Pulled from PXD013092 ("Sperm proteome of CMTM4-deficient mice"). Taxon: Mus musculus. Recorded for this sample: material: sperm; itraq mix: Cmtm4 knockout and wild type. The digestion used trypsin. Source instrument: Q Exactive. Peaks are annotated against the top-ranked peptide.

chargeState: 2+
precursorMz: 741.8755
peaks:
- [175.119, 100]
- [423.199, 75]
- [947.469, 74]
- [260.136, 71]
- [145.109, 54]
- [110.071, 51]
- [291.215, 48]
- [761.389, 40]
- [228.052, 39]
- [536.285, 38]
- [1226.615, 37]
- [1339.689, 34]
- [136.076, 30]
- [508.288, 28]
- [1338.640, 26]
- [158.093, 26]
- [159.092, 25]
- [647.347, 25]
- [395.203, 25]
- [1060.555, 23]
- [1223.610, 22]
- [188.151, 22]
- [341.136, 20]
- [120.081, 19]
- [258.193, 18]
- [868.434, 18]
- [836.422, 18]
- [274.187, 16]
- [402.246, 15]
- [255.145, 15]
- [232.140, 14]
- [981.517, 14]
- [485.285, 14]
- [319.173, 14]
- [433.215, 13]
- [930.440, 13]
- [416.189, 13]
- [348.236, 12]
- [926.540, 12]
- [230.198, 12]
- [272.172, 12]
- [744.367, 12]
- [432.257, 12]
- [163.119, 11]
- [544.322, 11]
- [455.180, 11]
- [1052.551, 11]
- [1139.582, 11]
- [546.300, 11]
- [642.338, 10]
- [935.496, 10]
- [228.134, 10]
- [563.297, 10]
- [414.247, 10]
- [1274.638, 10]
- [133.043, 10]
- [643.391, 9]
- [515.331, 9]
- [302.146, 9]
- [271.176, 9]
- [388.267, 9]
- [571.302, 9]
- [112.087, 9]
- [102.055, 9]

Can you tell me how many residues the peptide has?
The peptide has 11 residues.

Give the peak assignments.
y1 +R (175.119) | y2 +G (232.140) | y3 +S (319.173) | y4 +N (433.215) | y5 +L (546.300) | y6 +T (647.347) | y7 +N (761.389) | y8 +W (947.469) | y9 +I (1060.555) | y10 +Y (1223.610) | b1 +(itraq4)-D (260.136) | b2 +Y (423.199) | b3 +I (536.285) | y1-NH3 (158.093) | y3-NH3 (302.146) | y4-NH3 (416.189) | y7-NH3 (744.367) | y8-NH3 (930.440) | a2 (395.203) | a3 (508.288) | LN internal (228.134) | imm(R-NH3) (112.087) | imm(Y) (136.076) | imm(W) (159.092) | cleaved tag (145.109)

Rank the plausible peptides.
(itraq4)-DYIWNTLNSGR
Est. probability: 0.99
Other contenders: none